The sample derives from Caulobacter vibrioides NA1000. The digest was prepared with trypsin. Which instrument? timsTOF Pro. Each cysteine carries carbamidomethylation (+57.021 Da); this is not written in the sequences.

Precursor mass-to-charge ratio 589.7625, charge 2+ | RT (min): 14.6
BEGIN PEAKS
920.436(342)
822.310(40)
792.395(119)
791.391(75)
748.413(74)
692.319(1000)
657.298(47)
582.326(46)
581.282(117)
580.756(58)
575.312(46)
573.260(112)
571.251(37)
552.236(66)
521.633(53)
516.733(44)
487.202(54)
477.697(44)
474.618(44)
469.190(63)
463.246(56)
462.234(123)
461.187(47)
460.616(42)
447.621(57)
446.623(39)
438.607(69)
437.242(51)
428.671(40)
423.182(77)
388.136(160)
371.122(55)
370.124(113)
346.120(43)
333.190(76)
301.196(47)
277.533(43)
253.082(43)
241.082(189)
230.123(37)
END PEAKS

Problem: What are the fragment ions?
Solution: 241.082 (b2-H2O) | 333.190 (y3) | 370.124 (b3-H2O) | 388.136 (b3) | 462.234 (y4) | 469.190 (b4-H2O) | 487.202 (b4) | 516.733 (y9-NH3++) | 573.260 (y5-H2O) | 580.756 (p-H2O++) | 692.319 (y6) | 791.391 (y7) | 920.436 (y8)

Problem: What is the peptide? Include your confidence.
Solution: EEQ[+0.9840]VTEESAR
Estimated confidence: 99%

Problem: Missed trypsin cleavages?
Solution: None present.